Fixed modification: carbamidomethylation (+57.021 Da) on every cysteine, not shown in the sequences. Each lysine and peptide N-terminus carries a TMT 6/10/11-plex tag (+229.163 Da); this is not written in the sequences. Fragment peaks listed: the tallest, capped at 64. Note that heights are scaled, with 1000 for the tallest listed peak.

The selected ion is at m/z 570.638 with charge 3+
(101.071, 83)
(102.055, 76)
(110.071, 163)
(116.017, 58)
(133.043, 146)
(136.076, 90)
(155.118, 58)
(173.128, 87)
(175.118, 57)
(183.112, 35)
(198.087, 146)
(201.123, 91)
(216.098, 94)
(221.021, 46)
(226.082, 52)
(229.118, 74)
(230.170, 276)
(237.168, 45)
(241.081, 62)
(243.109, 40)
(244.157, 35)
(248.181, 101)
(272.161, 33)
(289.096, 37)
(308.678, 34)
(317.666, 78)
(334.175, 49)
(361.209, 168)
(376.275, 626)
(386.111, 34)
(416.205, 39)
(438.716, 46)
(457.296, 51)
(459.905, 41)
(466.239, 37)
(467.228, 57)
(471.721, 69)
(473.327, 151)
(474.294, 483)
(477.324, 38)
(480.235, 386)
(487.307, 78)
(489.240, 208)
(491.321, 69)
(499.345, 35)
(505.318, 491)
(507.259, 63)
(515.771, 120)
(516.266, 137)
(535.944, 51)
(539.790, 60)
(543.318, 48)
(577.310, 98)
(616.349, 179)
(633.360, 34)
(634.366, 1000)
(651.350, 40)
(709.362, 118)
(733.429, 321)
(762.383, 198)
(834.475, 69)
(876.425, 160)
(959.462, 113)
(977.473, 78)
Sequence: MICQNTVEEK
P(correct): 0.99
Molecular formula: C66[13C]8H126N16[15N]2O23S2
Theoretical neutral mass: 1708.8894 Da
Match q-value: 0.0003
Source protein: ATP-dependent helicase (DQK91_13335, A0A6P1ZEV6)
Position in protein: 1024-1033
Protein's organism: Oceanidesulfovibrio marinus
Fragment ions: 101.071 is immonium Q | 102.055 is immonium E | 133.043 is immonium C(cam) | 173.128 is int. TV-CO | 183.112 is int. TV-H2O | 198.087 is int. NT-H2O | 201.123 is int. TV | 216.098 is int. NT | 229.118 is int. VE | 230.170 is intact tag | 243.109 is int. QN | 244.157 is y2-H2O++ | 289.096 is int. CQ | 308.678 is y3-H2O++ | 361.209 is b1 | 376.275 is y1 | 474.294 is b2 | 487.307 is y2-H2O | 505.318 is y2 | 616.349 is y3-H2O | 634.366 is y3 | 733.429 is y4 | 762.383 is b4 | 834.475 is y5 | 876.425 is b5 | 959.462 is b6-H2O | 977.473 is b6

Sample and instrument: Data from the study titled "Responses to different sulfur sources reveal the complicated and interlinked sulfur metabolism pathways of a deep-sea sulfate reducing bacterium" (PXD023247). Sample species: Oceanidesulfovibrio marinus. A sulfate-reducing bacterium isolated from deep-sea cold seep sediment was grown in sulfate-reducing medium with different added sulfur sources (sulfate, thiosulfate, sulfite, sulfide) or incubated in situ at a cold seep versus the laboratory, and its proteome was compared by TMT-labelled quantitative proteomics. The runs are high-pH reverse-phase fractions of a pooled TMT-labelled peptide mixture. Sample details: run type: fraction series; strain: CS1; material: cells. The protein sample was treated with trypsin for digestion. MS instrument: Q Exactive Plus | fragmentation: HCD.